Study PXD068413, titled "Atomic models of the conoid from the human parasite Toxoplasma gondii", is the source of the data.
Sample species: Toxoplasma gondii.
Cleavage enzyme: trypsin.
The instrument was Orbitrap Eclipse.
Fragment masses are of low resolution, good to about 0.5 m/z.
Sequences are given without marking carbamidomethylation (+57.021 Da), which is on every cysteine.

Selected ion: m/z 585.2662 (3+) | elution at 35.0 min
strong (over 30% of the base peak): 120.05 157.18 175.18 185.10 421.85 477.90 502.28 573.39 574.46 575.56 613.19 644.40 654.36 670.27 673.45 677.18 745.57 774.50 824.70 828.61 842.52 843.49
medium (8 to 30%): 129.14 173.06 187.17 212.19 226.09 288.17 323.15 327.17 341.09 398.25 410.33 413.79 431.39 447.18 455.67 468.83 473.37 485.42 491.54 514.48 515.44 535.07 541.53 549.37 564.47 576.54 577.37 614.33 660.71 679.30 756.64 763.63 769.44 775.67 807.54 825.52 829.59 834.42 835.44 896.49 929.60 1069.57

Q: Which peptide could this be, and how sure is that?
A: GDDAQSCM[Oxidation]VTVTVQAR, confident

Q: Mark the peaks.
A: 175.18 (y1), 473.37 (y4), 574.46 (y5), 673.45 (y6), 774.50 (y7), 173.06 (b2), 288.17 (b3), 541.53 (b10^2), 157.18 (y1-H2O), 341.09 (b4-H2O), 575.56 (y5 isotope), 775.67 (y7 isotope)

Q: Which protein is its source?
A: Major surface antigen p30 (P13664), residues 164 to 179 (other genes whose proteins hold it: 4).